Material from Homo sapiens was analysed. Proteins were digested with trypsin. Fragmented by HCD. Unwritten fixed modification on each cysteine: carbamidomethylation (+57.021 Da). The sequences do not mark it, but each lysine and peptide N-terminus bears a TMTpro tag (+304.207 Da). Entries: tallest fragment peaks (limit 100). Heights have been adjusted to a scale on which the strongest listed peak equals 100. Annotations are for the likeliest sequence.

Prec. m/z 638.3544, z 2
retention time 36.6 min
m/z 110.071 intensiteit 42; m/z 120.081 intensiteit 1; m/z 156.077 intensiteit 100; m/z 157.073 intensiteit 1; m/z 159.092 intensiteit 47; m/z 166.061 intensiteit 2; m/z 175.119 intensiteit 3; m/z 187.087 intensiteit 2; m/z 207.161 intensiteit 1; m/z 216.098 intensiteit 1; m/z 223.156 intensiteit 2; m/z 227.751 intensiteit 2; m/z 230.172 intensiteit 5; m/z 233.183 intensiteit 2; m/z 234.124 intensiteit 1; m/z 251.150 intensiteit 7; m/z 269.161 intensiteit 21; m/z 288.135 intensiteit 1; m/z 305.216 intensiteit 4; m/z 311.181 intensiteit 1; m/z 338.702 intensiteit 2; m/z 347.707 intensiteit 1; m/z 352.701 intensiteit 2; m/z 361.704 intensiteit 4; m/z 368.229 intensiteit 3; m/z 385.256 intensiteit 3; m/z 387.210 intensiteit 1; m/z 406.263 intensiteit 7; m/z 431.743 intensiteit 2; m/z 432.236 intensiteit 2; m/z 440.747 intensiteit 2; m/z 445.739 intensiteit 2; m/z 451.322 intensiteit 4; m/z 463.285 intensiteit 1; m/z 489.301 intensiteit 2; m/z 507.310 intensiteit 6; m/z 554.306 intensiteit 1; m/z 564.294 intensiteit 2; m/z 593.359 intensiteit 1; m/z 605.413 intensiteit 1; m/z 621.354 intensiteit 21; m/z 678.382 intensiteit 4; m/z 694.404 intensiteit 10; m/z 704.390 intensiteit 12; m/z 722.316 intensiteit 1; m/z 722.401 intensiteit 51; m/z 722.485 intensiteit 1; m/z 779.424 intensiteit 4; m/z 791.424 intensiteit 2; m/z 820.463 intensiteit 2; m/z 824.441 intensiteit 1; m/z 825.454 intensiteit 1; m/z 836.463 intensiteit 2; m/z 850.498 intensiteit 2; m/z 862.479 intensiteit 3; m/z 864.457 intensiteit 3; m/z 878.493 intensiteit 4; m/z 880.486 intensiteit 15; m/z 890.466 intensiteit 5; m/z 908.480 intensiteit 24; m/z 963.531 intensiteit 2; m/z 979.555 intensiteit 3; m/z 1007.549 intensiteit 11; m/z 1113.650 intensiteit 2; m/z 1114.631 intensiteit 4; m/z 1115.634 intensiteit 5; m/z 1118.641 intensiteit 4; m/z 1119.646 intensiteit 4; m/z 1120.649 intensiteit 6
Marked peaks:
156.08 → y1
722.40 → b4
159.09 → immonium W
110.07 → immonium H
908.48 → b5
269.16 → y2
621.35 → b3
880.49 → a5
704.39 → b4-H2O
1007.55 → b6
694.40 → a4
406.26 → b1
251.15 → y2-H2O
507.31 → b2
890.47 → b5-H2O
305.22 → intact tag
979.56 → a6
368.23 → y3
489.30 → b2-H2O
216.10 → internal TN
593.36 → a3
288.14 → internal TW
554.31 → y4
Sequences that fit:
* TTNTWVLH (99%)
Modified residues: only the fixed ones; Formula: C52[13C]7H91N13[15N]2O16; Theoretical neutral mass: 1274.6944 Da; Error: -0.1 ppm; Explained intensity: 78%; Cleavages seen: 7 of 7; Protein's organism: Homo sapiens; Order taken from the database: none